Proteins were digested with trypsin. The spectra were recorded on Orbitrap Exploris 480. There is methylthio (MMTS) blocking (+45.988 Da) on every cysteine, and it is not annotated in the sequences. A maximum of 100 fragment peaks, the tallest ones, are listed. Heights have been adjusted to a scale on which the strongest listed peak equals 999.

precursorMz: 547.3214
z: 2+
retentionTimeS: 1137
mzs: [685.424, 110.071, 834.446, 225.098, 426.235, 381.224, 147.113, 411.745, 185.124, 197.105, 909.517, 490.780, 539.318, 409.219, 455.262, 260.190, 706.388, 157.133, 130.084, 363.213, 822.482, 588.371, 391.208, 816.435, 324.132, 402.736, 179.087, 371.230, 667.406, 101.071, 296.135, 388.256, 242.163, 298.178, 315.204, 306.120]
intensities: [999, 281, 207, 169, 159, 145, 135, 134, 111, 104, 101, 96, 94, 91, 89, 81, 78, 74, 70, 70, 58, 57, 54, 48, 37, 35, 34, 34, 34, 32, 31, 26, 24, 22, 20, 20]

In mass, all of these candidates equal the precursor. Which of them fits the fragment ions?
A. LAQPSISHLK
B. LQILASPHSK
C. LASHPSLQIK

Answer: C
For the b and y ions, the match counts are 5 for A, 2 for B and 12 for C.

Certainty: very strong, 99%
Peak labels:
y1 147.113
y3 388.256
y5 588.371
y6 685.424
y7 822.482
y7(2+) 411.745
y8 909.517
y8(2+) 455.262
y9(2+) 490.780
b4 409.219
b7 706.388
b8 834.446
y1-17 130.084
y3-17 371.230
y7-18(2+) 402.736
b4-18 391.208
b8-18 816.435
a2 157.133
a4 381.224
internal SH-28 197.105
internal SH 225.098
internal ASH 296.135
internal PSL 298.178
internal PSLQ 426.235
internal PSLQI 539.318
imm. Q 101.071
imm. H 110.071